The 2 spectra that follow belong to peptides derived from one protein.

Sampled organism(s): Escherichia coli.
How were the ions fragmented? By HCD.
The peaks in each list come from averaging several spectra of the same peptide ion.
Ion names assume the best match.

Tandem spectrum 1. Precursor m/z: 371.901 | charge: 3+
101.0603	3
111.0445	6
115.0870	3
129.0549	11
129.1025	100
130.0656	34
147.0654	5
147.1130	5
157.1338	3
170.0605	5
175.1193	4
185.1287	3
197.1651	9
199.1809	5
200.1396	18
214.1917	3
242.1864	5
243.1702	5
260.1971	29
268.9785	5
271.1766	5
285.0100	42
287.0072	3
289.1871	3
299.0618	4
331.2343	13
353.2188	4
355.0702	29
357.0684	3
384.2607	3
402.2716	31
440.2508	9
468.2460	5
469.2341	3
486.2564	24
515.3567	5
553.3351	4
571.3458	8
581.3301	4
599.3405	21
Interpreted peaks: [(214.19, "a(2)"), (242.19, "b(2)"), (243.17, "y(2)-NH3"), (260.20, "y(2)"), (271.18, "int. AAK"), (331.23, "y(3)"), (353.22, "b(3)-H2O"), (384.26, "y(4)-H2O"), (402.27, "y(4)"), (468.25, "b(4)-H2O"), (469.23, "b(4)-NH3"), (486.26, "b(4)"), (515.36, "y(5)"), (571.35, "a(5)"), (581.33, "b(5)-H2O"), (599.34, "b(5)")]
Interpretation: KLEDLLAAKL 0.99

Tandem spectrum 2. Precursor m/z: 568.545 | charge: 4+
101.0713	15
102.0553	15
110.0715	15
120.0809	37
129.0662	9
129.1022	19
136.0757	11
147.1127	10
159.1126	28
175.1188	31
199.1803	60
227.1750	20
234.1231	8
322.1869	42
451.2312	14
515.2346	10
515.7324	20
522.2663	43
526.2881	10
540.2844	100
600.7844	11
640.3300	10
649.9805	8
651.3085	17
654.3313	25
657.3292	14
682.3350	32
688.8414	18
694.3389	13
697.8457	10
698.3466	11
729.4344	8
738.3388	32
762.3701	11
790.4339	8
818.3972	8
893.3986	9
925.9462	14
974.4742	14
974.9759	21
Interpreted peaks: [(101.07, "Imm-Q"), (102.06, "Imm-E"), (120.08, "Imm-F"), (175.12, "y(1)"), (199.18, "a(2)"), (227.18, "b(2)"), (322.19, "y(2)"), (451.23, "y(3)"), (522.27, "y(4)"), (649.98, "y(17)^3"), (651.31, "y(5)"), (682.34, "y(18)^3"), (694.34, "y(12)^2"), (738.34, "y(6)"), (818.40, "y(14)^2"), (925.95, "y(16)^2"), (974.47, "y(17)^2"), (974.98, "y(17)^2 iso1")]
Interpretation: LIPPSQTFPRPAPMSEAEFR 0.99

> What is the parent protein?
Transaldolase A (talA, P0A867).

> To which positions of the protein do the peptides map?
LIPPSQTFPRPAPMSEAEFR (262-281), KLEDLLAAKL (307-316).

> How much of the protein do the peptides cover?
Residues covered: 30; residues in the protein: 316; coverage: 9%.